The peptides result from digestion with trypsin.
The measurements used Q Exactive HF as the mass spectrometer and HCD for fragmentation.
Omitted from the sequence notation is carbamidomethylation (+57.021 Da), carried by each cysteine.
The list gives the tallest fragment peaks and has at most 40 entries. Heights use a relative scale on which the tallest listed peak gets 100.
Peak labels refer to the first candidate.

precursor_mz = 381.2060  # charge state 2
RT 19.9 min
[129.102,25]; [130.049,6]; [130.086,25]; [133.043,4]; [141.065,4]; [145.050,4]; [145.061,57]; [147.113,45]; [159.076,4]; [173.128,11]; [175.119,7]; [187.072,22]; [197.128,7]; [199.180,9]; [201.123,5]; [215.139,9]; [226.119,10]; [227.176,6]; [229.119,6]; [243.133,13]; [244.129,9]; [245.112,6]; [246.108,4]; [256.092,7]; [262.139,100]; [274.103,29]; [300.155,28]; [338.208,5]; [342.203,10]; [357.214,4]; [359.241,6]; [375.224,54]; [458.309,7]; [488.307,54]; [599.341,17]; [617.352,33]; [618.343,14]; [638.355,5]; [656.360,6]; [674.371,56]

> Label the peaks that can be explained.
y1-H2O: 129.102
y1-NH3: 130.086
b2: 145.061
y1: 147.113
int GE-CO: 159.076
int GE: 187.072
int LL-CO: 199.180
int LD-CO: 201.123
int EL-CO: 215.139
int LL: 227.176
int LD: 229.119
int EL: 243.133
y2-H2O: 244.129
y2-NH3: 245.112
a3: 246.108
b3-H2O: 256.092
y2: 262.139
b3: 274.103
int GEL: 300.155
int LLD: 342.203
y3-H2O: 357.214
y3: 375.224
y4: 488.307
y5-H2O: 599.341
y5: 617.352
y6-H2O: 656.360
y6: 674.371

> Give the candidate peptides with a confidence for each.
  SGELLDK - 0.99

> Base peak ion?
m/z 262.139 is y2: the last 2 residues (DK), charge 1+.

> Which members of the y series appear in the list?
y1, y2, y3, y4, y5 and y6.

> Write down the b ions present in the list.
b2 and b3.

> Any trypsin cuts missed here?
There are none.